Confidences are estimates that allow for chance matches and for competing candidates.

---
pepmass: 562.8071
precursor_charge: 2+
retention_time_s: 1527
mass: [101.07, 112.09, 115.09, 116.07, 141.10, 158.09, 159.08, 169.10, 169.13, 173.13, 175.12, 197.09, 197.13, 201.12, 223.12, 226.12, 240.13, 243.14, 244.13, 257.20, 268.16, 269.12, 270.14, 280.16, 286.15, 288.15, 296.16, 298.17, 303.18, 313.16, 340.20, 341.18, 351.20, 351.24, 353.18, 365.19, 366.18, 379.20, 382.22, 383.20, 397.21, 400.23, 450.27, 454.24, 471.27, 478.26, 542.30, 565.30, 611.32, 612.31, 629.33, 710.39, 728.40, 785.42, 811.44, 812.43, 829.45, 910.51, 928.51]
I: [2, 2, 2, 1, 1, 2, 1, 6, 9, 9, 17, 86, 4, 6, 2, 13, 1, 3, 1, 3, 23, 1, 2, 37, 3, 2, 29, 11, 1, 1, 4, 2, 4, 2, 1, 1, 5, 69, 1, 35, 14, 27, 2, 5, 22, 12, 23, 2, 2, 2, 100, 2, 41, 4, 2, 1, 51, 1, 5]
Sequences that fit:
1. (+27.99)-APVTVSAAPQR [fairly high]
Modifications: formylation on the N-terminus
Monoisotopic mass: 1123.5986 Da
Backbone bonds with an ion: 9 of 10
Protein: MvaT DNA-binding domain-containing protein (PA2667, Q9I0H1)
Position in protein: 62-72
Taxon: Pseudomonas aeruginosa
Observed mass: 1123.600 Da
Ions assigned: y(1) +R = 175.12; y(2) +Q = 303.18; y(3) +P = 400.23; y(4) +A = 471.27; y(5) +A = 542.30; y(6) +S = 629.33; y(7) +V = 728.40; y(8) +T = 829.45; y(9) +V = 928.51; b(2) +(+27.99)-AP = 197.09; b(3) +V = 296.16; b(4) +T = 397.21; y(1)-NH3 = 158.09; y(2)-NH3 = 286.15; y(3)-H2O = 382.22; y(3)-NH3 = 383.20; y(4)-NH3 = 454.24; y(6)-H2O = 611.32; y(6)-NH3 = 612.31; y(7)-H2O = 710.39; y(8)-H2O = 811.44; y(8)-NH3 = 812.43; y(9)-H2O = 910.51; b(4)-H2O = 379.20; b(5)-H2O = 478.26; b(6)-H2O = 565.30; a(2) = 169.10; a(3) = 268.16; int. SA = 159.08; int. PV-CO = 169.13; int. VT-CO = 173.13; int. PV = 197.13; int. VT = 201.12; int. PQ = 226.12; int. AAP = 240.13; int. TVS-H2O = 270.14; int. PVT-H2O = 280.16; int. TVS = 288.15; int. PVT = 298.17; immonium Q = 101.07; immonium R-NH3 = 112.09

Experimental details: Taxon: Pseudomonas aeruginosa PAO1. Recorded for this sample: strain: MPAO1 mvaU-His; material: purified MvaU-His protein (gel band). Proteolytic enzyme: trypsin. The instrument in this experiment was Q Exactive.